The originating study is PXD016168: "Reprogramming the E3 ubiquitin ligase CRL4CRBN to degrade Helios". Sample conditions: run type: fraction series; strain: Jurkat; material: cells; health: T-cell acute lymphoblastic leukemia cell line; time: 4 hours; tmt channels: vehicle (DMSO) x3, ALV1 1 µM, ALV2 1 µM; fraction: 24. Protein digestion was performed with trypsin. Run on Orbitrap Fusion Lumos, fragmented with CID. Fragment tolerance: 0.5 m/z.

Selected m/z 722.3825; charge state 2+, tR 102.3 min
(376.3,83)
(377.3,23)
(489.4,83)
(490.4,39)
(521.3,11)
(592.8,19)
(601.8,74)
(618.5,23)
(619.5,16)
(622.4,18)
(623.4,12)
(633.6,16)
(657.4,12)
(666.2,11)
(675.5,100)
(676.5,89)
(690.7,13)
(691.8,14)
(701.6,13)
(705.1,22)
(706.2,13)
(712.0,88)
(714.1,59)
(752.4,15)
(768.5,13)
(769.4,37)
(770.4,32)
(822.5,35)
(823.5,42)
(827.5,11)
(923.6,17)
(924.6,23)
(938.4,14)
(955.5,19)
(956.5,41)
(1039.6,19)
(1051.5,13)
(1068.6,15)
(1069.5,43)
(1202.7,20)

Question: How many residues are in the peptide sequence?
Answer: The peptide is 10 residues long.

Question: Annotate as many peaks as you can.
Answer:
y1 +K[+229.1629]: 376.3
y2 +L: 489.4
y3 +E: 618.5
y4 +G: 675.5
y5 +F: 822.5
y6 +T: 923.6
y8^2 +YD: 601.8
y9^2 +E: 666.2
b4: 521.3
b5 +T: 622.4
b6 +F: 769.4
b8 +GE: 955.5
b9 +L: 1068.6
y1 M+1: 377.3

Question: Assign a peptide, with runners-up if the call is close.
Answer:
1. IEYDTFGELK[+229.1629] 0.99

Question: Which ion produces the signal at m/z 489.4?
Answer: m/z: 489.4 | Ion: y2 | Description: the last 2 residues (LK), charge 1+

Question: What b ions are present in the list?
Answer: b4, b5, b6, b8 and b9.

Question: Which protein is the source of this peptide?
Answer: Fumarate hydratase, mitochondrial (FH, P07954), residues 52 to 61.